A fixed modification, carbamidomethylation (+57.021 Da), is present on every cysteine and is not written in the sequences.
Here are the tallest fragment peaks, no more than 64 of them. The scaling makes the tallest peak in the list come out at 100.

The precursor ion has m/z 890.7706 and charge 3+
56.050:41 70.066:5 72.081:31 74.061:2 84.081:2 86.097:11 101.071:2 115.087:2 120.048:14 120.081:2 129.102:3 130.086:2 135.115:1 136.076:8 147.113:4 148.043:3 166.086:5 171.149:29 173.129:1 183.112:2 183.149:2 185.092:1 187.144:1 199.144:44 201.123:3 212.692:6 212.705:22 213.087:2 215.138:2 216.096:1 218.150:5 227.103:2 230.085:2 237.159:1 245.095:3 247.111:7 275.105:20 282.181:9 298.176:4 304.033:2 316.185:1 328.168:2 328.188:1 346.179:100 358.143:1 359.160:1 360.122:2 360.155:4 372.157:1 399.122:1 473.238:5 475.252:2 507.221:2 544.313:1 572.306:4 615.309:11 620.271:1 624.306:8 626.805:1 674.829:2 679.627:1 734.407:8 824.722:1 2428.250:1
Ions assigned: 70.066 = imm P; 72.081 = imm V; 74.061 = y1^2; 84.081 = imm K-NH3; 86.097 = imm L/I; 120.081 = imm F; 129.102 = y1-H2O; 130.086 = y1-NH3; 136.076 = imm Y; 147.113 = y1; 171.149 = a2; 185.092 = PD-CO internal; 199.144 = b2; 201.123 = y2-NH3; 213.087 = PD internal; 218.150 = y2; 227.103 = PE internal; 245.095 = M[Oxidation]P internal; 247.111 = VM[Oxidation] internal; 282.181 = b3-CH4SO; 328.168 = b3-H2O; 346.179 = b3; 358.143 = PEM internal; 360.122 = M[Oxidation]PD internal; 360.155 = PDF internal; 473.238 = PDFL internal; 475.252 = DFLV internal; 572.306 = PDFLV internal; 615.309 = y6; 624.306 = y11^2; 674.829 = y12^2; 824.722 = y22^3
Sequences that fit: {"VVM[Oxidation]PDFLVGNYATPEMFKPGNEAK": "90%"}
PTMs: oxidation on M3
Precursor mass error: +1.1 ppm
Bond coverage: 7 of 23
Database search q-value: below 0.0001
Protein match: Dienelactone hydrolase domain-containing protein (CNAG_05638, J9W219)
Protein positions: 67-90
Species: Cryptococcus neoformans
Measured neutral mass: 2669.290 Da

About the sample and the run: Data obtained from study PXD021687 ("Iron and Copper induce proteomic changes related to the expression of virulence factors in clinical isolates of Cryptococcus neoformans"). Organism of origin: Cryptococcus neoformans VNI. Conditions of this sample: strain: clinical isolate 2807 (VNI); material: cytoplasmic protein extract of yeast cells; medium: minimal medium. The digesting enzyme was trypsin. The data come from Q Exactive HF.